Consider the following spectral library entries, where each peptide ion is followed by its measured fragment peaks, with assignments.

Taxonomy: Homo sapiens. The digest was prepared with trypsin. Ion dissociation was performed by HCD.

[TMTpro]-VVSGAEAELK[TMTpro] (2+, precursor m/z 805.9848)
110.071	25	?
230.171	49	?
305.215	45	intact tag
376.289	45	a1
388.290	8	?
404.284	100	b1
451.321	63	y1
503.352	51	b2
556.182	8	?
564.404	39	y2
590.383	21	b3
647.405	17	b4
690.450	8	a5
693.447	23	y3
718.442	27	b5
764.483	28	y4
773.941	30	?
847.485	42	b6
893.530	13	y5
918.521	27	b7
925.496	9	?
964.565	9	y6
1021.585	15	y7
1047.563	51	b8
1108.616	34	y8
1160.645	22	b9
1207.683	32	y9
1306.748	8	?
1381.795	16	?
1385.733	11	?
1386.738	17	?
1391.754	8	?
1436.828	7	?
1438.835	7	?
1448.836	7	?
1451.836	8	?
1452.834	10	?
1453.835	50	?
1454.839	67	?
1455.844	75	?
Probability correct: 99%

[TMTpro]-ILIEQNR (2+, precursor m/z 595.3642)
112.087	5	Imm-R-NH3
114.846	4	?
114.957	4	?
158.092	8	y1-NH3
175.119	27	y1
199.180	3	?
230.171	8	?
255.109	4	?
272.135	11	y2-NH3
289.161	6	y2
305.216	7	intact tag
366.141	3	?
390.304	8	a1
400.192	5	y3-NH3
417.220	22	y3
418.299	24	b1
529.235	4	y4-NH3
531.382	29	b2
538.307	7	?
546.263	6	y4
586.851	4	parent-NH3^2+
644.467	17	b3
659.345	6	y5
772.429	18	y6
773.511	12	b4
960.557	9	?
1011.561	5	?
1014.567	4	?
1015.569	12	?
1016.574	13	?
1017.577	16	?
1027.587	14	?
1028.586	24	?
1029.584	26	?
1032.594	68	?
1033.598	85	?
1034.602	100	?
1060.588	4	?
1061.590	6	?
1063.601	6	?
Probability correct: 99%